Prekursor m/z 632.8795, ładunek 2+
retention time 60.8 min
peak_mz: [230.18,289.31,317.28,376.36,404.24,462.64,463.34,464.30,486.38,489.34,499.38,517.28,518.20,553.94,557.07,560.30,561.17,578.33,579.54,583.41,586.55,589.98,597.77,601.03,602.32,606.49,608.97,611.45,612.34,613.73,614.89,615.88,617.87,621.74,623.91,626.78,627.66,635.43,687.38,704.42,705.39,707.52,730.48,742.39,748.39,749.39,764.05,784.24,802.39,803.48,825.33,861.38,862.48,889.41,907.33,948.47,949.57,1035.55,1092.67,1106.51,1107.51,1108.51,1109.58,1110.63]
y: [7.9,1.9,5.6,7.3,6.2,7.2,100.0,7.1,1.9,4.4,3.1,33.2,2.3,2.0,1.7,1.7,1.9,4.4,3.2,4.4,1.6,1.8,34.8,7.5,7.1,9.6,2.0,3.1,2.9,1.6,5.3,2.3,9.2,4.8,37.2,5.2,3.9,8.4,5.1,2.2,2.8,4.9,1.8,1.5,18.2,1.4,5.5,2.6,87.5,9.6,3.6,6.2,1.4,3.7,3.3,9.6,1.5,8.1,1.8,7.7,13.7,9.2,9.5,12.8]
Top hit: [TMT6plex]-SSLLGDSK[TMT6plex] (prob. 99%)
Modified residues: a TMT 6/10/11-plex tag on the N-terminus and a TMT 6/10/11-plex tag on K8
Chemical formula: C49[13C]8H99N11[15N]2O18
Precursor error: +0.3 ppm
Matched intensity: 59%
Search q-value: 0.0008
Protein: Oxysterol-binding protein-related protein 8 (Osbpl8, B9EJ86)
Location: 13-20
Organism: Mus musculus
Residues the ladder does not order: none
Explained peaks: b1+ 317.28; b2+ 404.24; y2+ 463.34; y2+ M+1 464.30; a3+ 489.34; b3-H2O+ 499.38; b3+ 517.28; b3+ M+1 518.20; y3+ 578.33; prec-H2O++ 623.91; y4+ 635.43; b5+ 687.38; y5+ 748.39; y5+ M+1 749.39; b6+ 802.39; b6+ M+1 803.48; b7+ 889.41; y7+ 948.47; y7+ M+1 949.57

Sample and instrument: The sample under study is from Mus musculus. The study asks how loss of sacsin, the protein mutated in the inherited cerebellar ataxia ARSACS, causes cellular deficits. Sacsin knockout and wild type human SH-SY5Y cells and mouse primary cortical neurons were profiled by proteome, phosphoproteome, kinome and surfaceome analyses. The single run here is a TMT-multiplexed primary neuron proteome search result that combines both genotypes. The protease used was trypsin. Fragmentation used: CID. Fragment tolerance: 0.5 m/z.